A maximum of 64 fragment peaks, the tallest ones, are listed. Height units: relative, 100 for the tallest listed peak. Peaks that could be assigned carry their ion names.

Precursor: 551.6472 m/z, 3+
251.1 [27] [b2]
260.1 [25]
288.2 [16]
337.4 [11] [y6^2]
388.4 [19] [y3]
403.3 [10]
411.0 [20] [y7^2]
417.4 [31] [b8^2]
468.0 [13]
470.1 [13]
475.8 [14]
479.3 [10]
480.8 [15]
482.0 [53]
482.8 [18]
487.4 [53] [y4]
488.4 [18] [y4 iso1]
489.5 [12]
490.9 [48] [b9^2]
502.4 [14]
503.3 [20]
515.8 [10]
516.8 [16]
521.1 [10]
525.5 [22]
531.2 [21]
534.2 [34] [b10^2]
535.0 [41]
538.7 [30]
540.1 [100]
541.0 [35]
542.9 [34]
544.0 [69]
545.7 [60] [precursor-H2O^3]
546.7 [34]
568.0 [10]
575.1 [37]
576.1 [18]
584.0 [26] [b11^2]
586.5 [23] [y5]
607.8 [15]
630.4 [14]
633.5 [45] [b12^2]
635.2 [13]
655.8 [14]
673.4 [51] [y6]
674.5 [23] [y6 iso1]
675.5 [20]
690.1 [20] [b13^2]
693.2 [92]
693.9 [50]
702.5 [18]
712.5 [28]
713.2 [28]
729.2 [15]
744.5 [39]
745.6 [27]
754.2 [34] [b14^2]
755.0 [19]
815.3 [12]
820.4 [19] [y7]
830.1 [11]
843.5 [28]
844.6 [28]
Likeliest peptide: LHPEVVGTFSVVIQK 0.99
Theoretical neutral mass: 1651.9297 Da | Share of listed intensity explained: 32% | Cleavages seen: 8 of 14 | Protein: Large ribosomal subunit protein bL9c (CHLRE_12g556050v5, A0A2K3D5T7) | Residues: 169-183 | Precursor neutral mass: 1651.920 Da

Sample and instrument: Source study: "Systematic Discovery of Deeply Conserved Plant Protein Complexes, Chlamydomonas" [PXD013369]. The biological material was derived from Chlamydomonas reinhardtii. Recorded for this sample: run type: fraction series; strain: UTEX 2337 (cell wall-less); material: whole cells; extract: nuclear extract (CelLytic PN kit); method: size exclusion fractionation (BioSep-SEC-s4000), Orbitrap Fusion; fraction: 34. The proteins had been digested by trypsin. Expect fragment mass errors of up to 0.5 m/z.